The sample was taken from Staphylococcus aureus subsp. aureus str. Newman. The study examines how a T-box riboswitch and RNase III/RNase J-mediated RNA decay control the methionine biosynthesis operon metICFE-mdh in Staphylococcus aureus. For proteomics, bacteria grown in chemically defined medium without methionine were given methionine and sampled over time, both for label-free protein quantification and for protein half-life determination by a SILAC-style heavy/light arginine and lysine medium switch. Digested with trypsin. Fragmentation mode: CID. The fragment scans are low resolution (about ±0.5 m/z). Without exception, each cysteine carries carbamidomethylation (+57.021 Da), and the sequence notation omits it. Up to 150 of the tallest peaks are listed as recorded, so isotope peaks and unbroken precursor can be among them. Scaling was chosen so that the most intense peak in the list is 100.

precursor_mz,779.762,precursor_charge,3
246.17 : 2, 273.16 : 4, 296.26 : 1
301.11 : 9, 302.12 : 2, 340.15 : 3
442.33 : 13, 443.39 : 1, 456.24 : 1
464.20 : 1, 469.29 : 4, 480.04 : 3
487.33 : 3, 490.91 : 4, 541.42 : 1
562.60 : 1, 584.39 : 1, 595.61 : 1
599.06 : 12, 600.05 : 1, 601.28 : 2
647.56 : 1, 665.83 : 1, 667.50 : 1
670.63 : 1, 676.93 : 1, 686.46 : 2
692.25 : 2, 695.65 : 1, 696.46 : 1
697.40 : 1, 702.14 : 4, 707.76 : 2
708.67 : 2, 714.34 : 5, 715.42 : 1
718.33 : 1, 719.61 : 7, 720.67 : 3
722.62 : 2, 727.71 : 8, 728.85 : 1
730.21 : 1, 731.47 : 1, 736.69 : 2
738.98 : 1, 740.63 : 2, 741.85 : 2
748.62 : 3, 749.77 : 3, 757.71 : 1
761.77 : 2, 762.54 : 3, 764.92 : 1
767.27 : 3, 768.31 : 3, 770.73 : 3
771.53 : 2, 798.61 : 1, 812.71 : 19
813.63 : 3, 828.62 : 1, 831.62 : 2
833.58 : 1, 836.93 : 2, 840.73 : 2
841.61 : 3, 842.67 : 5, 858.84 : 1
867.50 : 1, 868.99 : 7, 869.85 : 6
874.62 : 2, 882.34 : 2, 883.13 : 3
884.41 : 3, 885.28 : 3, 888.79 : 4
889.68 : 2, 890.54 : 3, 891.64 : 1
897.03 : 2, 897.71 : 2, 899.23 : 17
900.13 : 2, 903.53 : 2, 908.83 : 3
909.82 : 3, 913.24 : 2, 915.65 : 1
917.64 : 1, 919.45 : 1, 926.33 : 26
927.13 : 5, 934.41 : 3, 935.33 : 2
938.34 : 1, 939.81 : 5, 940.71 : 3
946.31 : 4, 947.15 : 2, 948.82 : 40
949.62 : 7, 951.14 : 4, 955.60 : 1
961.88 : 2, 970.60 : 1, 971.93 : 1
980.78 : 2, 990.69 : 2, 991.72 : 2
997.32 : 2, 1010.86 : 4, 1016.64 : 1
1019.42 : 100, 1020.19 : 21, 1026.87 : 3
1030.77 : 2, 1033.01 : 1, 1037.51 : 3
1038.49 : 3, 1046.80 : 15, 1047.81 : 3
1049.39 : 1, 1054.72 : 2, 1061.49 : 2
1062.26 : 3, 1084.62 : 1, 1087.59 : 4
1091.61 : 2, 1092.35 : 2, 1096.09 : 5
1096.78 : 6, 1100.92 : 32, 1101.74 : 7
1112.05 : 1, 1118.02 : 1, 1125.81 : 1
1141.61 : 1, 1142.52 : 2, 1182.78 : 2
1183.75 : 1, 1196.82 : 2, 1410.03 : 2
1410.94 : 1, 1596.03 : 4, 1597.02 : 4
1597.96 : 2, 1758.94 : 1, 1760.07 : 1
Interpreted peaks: 246.17 = y_2, 442.33 = y_4, 980.78 = y_9, 490.91 = y_9(2+), 599.06 = y_11(2+), 727.71 = y_14(2+), 812.71 = y_16(2+), 868.99 = y_17(2+), 926.33 = y_18(2+), 1019.42 = y_19(2+), 1100.92 = y_20(2+), 301.11 = b_2, 487.33 = b_3, 601.28 = b_4, 714.34 = b_5, 884.41 = b_7, 842.67 = b_15(2+), 899.23 = b_16(2+), 948.82 = b_17(2+), 997.32 = b_18(2+), 1046.80 = b_19(2+), 1096.09 = b_20(2+), 273.16 = a_2, 443.39 = y_4 isotope, 715.42 = b_5 isotope
Proposed peptide: HYWNIGIAADTDRGLLVPVVK (0.99)
Modifications: none | Molecular formula: C108H169N29O29 | Calculated mass: 2336.2641 Da | Bond coverage: 14 of 20 | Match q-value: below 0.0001 | Taxon: Staphylococcus aureus | Order not shown by the fragments: G6-I7, A8-D10, T11-D12, R13-L15